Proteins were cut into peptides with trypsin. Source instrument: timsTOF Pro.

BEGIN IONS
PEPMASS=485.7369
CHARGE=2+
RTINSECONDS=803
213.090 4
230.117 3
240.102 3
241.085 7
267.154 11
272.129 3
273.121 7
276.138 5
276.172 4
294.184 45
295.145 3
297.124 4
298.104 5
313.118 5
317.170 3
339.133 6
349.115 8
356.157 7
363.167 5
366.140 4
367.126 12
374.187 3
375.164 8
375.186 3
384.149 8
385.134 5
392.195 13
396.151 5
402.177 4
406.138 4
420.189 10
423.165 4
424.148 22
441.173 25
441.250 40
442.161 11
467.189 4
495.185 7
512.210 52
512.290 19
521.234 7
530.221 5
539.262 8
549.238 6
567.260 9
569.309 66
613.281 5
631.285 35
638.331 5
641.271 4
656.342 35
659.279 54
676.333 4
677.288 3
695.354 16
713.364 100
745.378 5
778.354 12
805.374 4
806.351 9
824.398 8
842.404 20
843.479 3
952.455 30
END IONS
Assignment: QEGSGAFFK - 0.99
Molecular formula: C44H63N11O14
Precursor mass error: +3.8 ppm
Intensity explained: 66%
Bond coverage: 7 of 8
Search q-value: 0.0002
Observed mass: 969.459 Da
Residues whose order the peaks leave open: F8-K9
Marked peaks: 230.117 is a2, 240.102 is b2-18, 241.085 is b2-17, 273.121 is int. GSGA, 276.172 is y2-18, 294.184 is y2, 295.145 is int. FF, 297.124 is b3-18, 298.104 is b3-17, 363.167 is int. SGAF, 384.149 is b4-18, 385.134 is b4-17, 441.173 is b5-18, 441.250 is y3, 442.161 is b5-17, 512.210 is b6-18, 512.290 is y4, 530.221 is b6, 569.309 is y5, 638.331 is y6-18, 656.342 is y6, 659.279 is b7-18, 677.288 is b7, 695.354 is y7-18, 713.364 is y7, 806.351 is b8-18, 824.398 is y8-18, 842.404 is y8